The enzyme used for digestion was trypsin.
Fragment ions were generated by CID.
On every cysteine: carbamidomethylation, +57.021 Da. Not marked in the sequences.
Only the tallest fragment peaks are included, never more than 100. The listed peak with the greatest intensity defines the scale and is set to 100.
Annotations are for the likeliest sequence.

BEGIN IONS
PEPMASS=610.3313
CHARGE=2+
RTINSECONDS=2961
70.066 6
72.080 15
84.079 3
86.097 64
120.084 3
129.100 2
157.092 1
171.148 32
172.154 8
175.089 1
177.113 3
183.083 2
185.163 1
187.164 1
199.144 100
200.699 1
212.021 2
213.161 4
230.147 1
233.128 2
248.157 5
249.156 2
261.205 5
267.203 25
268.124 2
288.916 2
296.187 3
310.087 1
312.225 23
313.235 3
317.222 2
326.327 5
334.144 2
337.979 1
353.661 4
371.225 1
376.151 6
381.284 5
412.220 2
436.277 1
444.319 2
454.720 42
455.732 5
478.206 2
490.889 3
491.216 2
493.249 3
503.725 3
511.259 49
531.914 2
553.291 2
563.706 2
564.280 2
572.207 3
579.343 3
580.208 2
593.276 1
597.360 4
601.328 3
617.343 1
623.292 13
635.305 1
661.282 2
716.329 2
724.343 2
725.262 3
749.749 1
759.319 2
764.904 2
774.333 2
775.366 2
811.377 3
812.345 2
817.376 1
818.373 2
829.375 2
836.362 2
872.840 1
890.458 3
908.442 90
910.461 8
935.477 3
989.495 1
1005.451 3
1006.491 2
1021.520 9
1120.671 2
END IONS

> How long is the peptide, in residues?
Number of residues: 11.

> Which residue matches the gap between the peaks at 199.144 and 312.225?
The spacing comes out at 113.081. That corresponds to leucine or isoleucine (L/I), residue mass 113.084.

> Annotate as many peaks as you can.
248.16 is y2; 623.29 is y5; 724.34 is y6; 811.38 is y7; 908.44 is y8; 454.72 is y8++; 1021.52 is y9; 511.26 is y9++; 199.14 is b2; 312.23 is b3; 597.36 is b6; 129.10 is y1-H2O; 230.15 is y2-H2O; 579.34 is b6-H2O; 171.15 is a2; 601.33 is p-H2O++; 661.28 is int(PSTPYD); 70.07 is P immonium; 72.08 is V immonium; 84.08 is K-NH3 immonium; 86.10 is L/I immonium

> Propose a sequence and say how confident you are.
VVIPSTPYDTK
Reliability: 99%
Other contenders: none